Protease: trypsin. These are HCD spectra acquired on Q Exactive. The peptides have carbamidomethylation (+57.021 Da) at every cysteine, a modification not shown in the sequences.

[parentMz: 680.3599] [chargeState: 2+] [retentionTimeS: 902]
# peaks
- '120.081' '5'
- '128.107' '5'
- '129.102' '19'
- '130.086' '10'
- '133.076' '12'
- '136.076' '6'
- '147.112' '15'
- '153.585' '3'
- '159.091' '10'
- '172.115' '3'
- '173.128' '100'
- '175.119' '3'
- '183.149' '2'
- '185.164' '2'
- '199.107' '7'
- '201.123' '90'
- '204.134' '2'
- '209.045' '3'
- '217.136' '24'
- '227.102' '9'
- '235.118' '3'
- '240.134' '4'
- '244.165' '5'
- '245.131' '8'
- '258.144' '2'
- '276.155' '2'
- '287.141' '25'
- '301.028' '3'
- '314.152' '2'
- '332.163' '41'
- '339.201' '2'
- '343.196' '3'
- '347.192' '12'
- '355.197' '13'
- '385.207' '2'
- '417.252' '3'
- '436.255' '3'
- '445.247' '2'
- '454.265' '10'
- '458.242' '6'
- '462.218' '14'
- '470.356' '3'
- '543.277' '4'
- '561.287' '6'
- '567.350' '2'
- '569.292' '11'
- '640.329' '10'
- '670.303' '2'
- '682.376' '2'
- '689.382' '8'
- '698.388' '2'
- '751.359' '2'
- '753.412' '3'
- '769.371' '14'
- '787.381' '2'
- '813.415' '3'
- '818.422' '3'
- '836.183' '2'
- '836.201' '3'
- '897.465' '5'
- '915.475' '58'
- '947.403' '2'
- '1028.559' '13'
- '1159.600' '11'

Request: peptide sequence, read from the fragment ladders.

The precursor at m/z 680.3599, charge 2+, has a neutral mass of 1358.705 Da.

Starting from water plus a proton (19.018), the y series reads from the C-terminus:
y1 147.112: +128.094 = K
y2 276.155: +129.043 = E
y3 347.192: +71.037 = A
y4 462.218: +115.026 = D
y5 561.287: +99.069 = V
y6 689.382: +128.095 = K
y7 818.422: +129.040 = E
y8 915.475: +97.053 = P
y9 1028.559: +113.084 = L/I
y10 1159.600: +131.041 = M
Spacing between the final y ion and MH+: 200.11 = a mass that would fit L/I + S, or T + V

b series, read from the N-terminus, beginning at a proton (1.007):
b2 201.123: +200.116 = a mass that would fit L/I + S, or T + V
b3 332.163: +131.040 = M
b4 445.247: +113.084 = L/I

Putting the steps together: [gap 200.116]MLPEKVDAEK. This is not a full sequence. Any L could be I.

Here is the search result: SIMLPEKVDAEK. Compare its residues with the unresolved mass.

- SI: calculated 200.116, observed 200.116
Whole peptide: calculated 1358.712 Da, measured 1358.705.

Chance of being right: 99%
Fragment matches:
a(2)+ 173.128
b(2)+ 201.123
y(8)+ 915.475
b(3)+ 332.163
int. IM-CO 217.136
y(1)-H2O+ 129.102
y(1)+ 147.112
y(4)+ 462.218
int. PEK 355.197
y(9)+ 1028.559
y(3)+ 347.192
y(10)+ 1159.600
int. PEKVD 569.292
int. PEKVDA 640.329
y(1)-NH3+ 130.086
int. PEKV 454.265
int. PE 227.102
y(6)+ 689.382
int. IM 245.131
int. PE-CO 199.107
y(8)++ 458.242
y(5)+ 561.287
y(8)-H2O+ 897.465
y(5)-H2O+ 543.277
a(4)+ 417.252
int. KVD 343.196
y(7)+ 818.422
y(2)-H2O+ 258.144
y(2)+ 276.155
b(3)-H2O+ 314.152
b(4)+ 445.247